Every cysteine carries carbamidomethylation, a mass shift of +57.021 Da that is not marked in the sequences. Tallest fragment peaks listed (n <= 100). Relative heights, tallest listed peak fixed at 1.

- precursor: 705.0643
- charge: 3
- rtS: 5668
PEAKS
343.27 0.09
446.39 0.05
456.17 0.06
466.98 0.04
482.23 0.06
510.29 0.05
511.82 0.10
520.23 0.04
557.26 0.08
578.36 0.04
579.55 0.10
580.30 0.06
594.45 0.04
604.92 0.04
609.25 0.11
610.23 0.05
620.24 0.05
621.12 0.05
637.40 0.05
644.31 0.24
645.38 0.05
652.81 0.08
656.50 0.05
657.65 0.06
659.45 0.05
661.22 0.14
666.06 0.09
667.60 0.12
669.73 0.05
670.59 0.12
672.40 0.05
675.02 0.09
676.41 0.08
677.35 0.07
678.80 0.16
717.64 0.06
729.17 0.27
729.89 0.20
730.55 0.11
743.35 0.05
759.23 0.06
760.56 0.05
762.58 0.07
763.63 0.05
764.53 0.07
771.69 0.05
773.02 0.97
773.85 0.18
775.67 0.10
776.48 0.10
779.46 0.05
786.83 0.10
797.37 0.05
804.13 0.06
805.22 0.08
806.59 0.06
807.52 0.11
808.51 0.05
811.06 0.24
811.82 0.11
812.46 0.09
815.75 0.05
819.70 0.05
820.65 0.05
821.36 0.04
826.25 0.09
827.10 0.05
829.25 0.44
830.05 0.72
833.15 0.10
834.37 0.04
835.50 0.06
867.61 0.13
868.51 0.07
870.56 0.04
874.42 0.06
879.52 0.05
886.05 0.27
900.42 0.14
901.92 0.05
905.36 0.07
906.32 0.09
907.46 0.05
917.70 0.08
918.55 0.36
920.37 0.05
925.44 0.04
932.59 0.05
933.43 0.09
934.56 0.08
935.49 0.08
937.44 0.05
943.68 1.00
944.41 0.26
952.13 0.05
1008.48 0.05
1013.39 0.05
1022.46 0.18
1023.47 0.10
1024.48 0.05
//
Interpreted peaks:
b3	343.27
b4	456.17
y9++	511.82
y11++	644.31
b6	656.50
y13++	729.89
y14++	773.02
y7	797.37
y15++	829.25
y16++	886.05
y8	925.44
y17++	943.68
y9	1022.46
y9 M+1	1023.47
Suggested sequence: VQDILSGIEK[Label:13C(6)15N(2)]PQVSNIQAR[Label:13C(6)15N(4)]
P(correct): 99%
Close rivals: n/a
Formula: C78[13C]12H155N21[15N]6O30 | Cleavages seen: 9 of 18 | Source protein: Fibronectin type III domain-containing protein 3B (FNDC3B, Q53EP0) | Residues: 272-290 | Protein's organism: Homo sapiens

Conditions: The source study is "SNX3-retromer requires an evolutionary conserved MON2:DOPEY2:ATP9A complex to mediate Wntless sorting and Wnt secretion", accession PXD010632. The sample under study is from Homo sapiens. The sample: strain: RPE-1; material: cell lysate; extract: GFP nanotrap immunoprecipitation; silac channels: GFP (light), GFP-SNX3 (medium), GFP-SNX12 (heavy). Enzyme: trypsin. The instrument was LTQ Orbitrap Velos, and the fragmentation method was CID. Expect fragment mass errors of up to 0.5 m/z.